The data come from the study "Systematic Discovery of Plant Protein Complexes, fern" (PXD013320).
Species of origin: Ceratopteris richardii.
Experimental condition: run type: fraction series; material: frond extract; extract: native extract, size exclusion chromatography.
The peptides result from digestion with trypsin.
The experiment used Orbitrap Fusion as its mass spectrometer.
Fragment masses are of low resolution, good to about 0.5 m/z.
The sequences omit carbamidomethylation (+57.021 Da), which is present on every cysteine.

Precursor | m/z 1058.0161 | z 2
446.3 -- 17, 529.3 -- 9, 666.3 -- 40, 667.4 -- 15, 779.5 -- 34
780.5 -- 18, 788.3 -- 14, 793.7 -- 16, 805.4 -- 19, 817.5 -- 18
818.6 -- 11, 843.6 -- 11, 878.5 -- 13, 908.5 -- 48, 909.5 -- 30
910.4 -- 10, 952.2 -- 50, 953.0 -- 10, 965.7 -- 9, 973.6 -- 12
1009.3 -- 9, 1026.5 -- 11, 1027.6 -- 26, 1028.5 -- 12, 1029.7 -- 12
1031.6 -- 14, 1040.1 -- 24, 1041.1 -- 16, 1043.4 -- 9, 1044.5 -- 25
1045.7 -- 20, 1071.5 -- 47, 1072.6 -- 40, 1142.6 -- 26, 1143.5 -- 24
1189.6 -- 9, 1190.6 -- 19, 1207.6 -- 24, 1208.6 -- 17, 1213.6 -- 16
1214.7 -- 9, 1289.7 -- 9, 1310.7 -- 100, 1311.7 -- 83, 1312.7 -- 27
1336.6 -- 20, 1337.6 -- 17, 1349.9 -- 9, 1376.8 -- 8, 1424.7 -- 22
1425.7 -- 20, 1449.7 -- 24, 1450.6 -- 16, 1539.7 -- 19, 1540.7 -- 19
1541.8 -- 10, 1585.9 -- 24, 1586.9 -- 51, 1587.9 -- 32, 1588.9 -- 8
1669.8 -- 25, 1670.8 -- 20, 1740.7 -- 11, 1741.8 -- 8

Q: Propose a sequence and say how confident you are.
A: VIFSEDNPAAYELGYADIK (99%)

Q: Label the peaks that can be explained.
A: 446.3 = y4 | 666.3 = y6 | 667.4 = y6+i | 779.5 = y7 | 780.5 = y7+i | 788.3 = b7-NH3 | 805.4 = b7 | 878.5 = y16^2 | 908.5 = y8 | 909.5 = y8+i | 952.2 = y17^2 | 973.6 = b9 | 1026.5 = b10-H2O | 1027.6 = b10-NH3 | 1028.5 = b10-NH3+i | 1044.5 = b10 | 1071.5 = y9 | 1072.6 = y9+i | 1142.6 = y10 | 1189.6 = b11-H2O | 1190.6 = b11-NH3 | 1207.6 = b11 | 1208.6 = b11+i | 1213.6 = y11 | 1214.7 = y11+i | 1310.7 = y12 | 1311.7 = y12+i | 1336.6 = b12 | 1337.6 = b12+i | 1424.7 = y13 | 1425.7 = y13+i | 1449.7 = b13 | 1450.6 = b13+i | 1539.7 = y14 | 1540.7 = y14+i | 1669.8 = b15 | 1670.8 = b15+i | 1740.7 = b16 | 1741.8 = b16+i

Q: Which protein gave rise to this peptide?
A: Uncharacterized protein (KP509_05G082600, A0A8T2UW13), residues 89 to 107 (not unique: other genes encoding it, 1).

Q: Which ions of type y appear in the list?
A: y4, y6, y7, y8, y9, y10, y11, y12, y13, y14, y16 and y17.

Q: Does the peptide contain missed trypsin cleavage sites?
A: No.

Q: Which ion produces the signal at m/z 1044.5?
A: The ion at m/z 1044.5 is b10, corresponding to the first 10 residues (VIFSEDNPAA), charge 1+.